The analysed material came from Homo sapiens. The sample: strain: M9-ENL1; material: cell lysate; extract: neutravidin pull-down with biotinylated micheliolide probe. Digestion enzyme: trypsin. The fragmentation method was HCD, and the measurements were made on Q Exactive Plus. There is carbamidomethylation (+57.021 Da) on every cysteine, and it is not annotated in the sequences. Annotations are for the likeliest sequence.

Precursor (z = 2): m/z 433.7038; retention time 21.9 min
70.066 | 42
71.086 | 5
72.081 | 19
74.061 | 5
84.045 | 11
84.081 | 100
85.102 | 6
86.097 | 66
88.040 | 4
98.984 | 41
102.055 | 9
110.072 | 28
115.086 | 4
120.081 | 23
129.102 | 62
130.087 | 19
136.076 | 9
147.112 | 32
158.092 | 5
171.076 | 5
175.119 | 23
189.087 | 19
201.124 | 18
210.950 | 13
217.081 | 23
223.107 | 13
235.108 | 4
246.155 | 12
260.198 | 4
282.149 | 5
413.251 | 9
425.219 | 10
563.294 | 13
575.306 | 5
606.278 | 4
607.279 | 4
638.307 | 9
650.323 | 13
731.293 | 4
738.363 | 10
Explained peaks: 175.12: y(1)+ +R; 563.29: y(4)+ +PYQ; 282.15: y(4)++; 650.32: y(5)+ +S; 217.08: b(2)+ +SE; 158.09: y(1)-NH3+; 189.09: a(2)+; 70.07: P immonium; 84.05: E-H2O immonium; 102.06: E immonium; 136.08: Y immonium
Suggested sequence: SESPYQR, probability 85%
PTMs: none
Monoisotopic mass: 865.3930 Da
Mass error: +0.1 ppm
Intensity explained: 24%
Cleavages seen: 3 of 6
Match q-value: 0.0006
Protein: Importin-4 (IPO4, Q8TEX9)
Organism: Homo sapiens
Residues the ladder does not order: S1-E2, P4-Q6